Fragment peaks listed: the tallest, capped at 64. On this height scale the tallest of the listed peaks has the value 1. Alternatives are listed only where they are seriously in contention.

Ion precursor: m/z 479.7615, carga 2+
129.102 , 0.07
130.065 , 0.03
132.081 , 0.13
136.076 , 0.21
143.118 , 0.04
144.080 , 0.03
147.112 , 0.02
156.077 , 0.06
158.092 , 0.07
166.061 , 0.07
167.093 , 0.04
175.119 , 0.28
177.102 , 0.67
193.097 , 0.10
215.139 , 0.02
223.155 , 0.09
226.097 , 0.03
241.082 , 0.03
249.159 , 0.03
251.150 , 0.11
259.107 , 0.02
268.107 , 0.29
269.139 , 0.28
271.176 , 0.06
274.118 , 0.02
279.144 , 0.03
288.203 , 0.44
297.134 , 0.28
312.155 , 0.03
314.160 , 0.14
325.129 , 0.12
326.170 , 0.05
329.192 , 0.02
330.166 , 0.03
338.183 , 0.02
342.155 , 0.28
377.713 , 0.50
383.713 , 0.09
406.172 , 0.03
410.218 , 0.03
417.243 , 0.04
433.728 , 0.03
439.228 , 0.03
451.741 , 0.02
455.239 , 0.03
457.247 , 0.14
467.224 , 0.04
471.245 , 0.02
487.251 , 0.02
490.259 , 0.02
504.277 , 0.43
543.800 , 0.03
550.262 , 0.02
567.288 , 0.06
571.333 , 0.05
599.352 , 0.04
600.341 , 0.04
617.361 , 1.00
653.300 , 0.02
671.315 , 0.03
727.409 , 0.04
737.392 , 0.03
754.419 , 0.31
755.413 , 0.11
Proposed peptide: (cam)-FHLSEIR 90%
Mods: carbamidomethylation on the N-terminus
Precursor mass error: +5.5 ppm
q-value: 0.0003
Organism: Homo sapiens
Observed mass: 957.508 Da
Peak identities: 175.119 = y_1, 288.203 = y_2, 417.243 = y_3, 504.277 = y_4, 617.361 = y_5, 754.419 = y_6, 377.713 = y_6++, 342.155 = b_2, 455.239 = b_3, 671.315 = b_5, 158.092 = y_1-NH3, 271.176 = y_2-NH3, 487.251 = y_4-NH3, 599.352 = y_5-H2O, 737.392 = y_6-NH3, 653.300 = b_5-H2O, 177.102 = a_1, 314.160 = a_2, 471.245 = p-NH3++, 223.155 = internal HL-CO, 251.150 = internal HL, 312.155 = internal LSE-H2O, 330.166 = internal LSE, 338.183 = internal HLS, 467.224 = internal HLSE

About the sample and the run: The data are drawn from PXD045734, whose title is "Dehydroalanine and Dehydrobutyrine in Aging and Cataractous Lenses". Sampled organism(s): Homo sapiens. Conditions of this sample: material: lens fiber cells; extract: urea-insoluble fraction; lens region: outer nucleus. Proteins were proteolysed with trypsin. For these measurements the instrument was Q Exactive and fragmentation was done by HCD.